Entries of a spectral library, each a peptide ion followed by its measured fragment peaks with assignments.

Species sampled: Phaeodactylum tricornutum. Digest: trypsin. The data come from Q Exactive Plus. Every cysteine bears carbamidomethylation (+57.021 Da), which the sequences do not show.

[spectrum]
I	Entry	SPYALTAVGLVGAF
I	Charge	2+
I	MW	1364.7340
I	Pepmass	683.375
# mass/charge	I(rel)	Annotation
101.071	18	GA-CO internal
102.055	14
120.081	100	imm F
129.065	18	GA internal
129.102	38
130.065	4
130.086	10
136.075	38	imm Y
143.118	20	AV-CO internal
147.112	5
157.097	26	a2
159.090	19
166.086	99	y1
171.112	4	AV internal
173.128	5
175.119	31
183.112	14
183.149	14
185.164	16	LV-CO internal
197.127	5	LT-H2O internal
199.180	5
200.139	10
201.122	16
211.144	14
213.158	6	LV internal
215.138	10	LT internal
227.175	5
228.133	20	AVG internal
229.117	5
233.163	6
237.122	23	y2
242.149	11
243.133	5
270.180	14	VGL internal
271.143	5
276.166	4
289.155	5
294.143	10	y3
332.159	15	PYA internal
333.142	6
346.175	14
348.152	6	b3
390.163	18
402.213	5
419.191	15	b4
430.722	8
445.244	6	PYAL internal
460.270	11
531.287	18
532.276	10	b5
660.328	13
686.342	18	b7-H2O
704.359	16	b7
716.396	6
773.410	31
785.402	5
803.429	5	b8
842.436	23	b9-H2O
860.452	33	b9
861.444	17
929.504	5
955.517	4	b10-H2O
973.513	13
974.533	6
P(correct): 99%